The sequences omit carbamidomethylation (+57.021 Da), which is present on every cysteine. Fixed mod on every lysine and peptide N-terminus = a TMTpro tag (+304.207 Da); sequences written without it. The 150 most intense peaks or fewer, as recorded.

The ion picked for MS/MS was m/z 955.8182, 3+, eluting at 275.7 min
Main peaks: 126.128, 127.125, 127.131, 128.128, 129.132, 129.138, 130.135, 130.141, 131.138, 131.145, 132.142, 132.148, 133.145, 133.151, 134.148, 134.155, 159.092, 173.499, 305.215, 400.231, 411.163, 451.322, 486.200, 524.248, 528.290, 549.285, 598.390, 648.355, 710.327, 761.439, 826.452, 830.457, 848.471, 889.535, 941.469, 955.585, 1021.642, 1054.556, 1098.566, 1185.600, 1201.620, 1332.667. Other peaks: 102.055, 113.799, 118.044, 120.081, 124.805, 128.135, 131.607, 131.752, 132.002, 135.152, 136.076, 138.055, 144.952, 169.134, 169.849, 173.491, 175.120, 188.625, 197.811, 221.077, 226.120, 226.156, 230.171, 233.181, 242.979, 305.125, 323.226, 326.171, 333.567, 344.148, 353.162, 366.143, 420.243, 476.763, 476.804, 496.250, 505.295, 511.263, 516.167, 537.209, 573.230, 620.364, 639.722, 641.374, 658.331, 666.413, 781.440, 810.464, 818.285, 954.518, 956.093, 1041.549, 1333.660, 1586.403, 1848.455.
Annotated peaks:
mz,ion
175.120,y1+ +R
400.231,y4+ +PGA
528.290,y5+ +Q
641.374,y6+ +L
826.452,y8+ +GQ
1041.549,y10+ +SQ
1098.566,y11+ +G
1185.600,y12+ +S
1332.667,y13+ +F
420.243,b1+ +D
549.285,b2+ +E
648.355,b3+ +V
761.439,b4+ +L
848.471,b5+ +S
511.263,y5-NH3+
658.331,y13-NH3++
830.457,b5-H2O+
620.364,a3+
226.120,internal QP
486.200,internal PSWD
573.230,internal PSWDS
102.055,imm E
120.081,imm F
159.092,imm W
305.215,tag ion
126.128,reporter
127.125,reporter
127.131,reporter
128.128,reporter
128.135,reporter
129.132,reporter
129.138,reporter
130.135,reporter
130.141,reporter
131.138,reporter
131.145,reporter
132.142,reporter
132.148,reporter
133.145,reporter
133.151,reporter
134.148,reporter
134.155,reporter
135.152,reporter
1333.660,y13+ 13C
Putative peptide: DEVLSPSWDSLFSGSQGQLQPGAR [near certain]
PTMs: only the fixed ones
Calculated monoisotopic mass: 2864.4265 Da
Mass error: +2.2 ppm
Matched intensity: 57%
Bonds covered: 14 of 23
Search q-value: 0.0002
Protein's organism: Mus musculus
Neutral mass: 2864.433 Da
Stretches of unproven order: P6-L11, S15-Q16, G17-Q18, P21-A23

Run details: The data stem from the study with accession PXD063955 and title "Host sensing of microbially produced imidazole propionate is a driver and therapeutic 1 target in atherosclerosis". Sample origin: Mus musculus. The proteins were cleaved with trypsin. Instrument and fragmentation method: Orbitrap Fusion, HCD.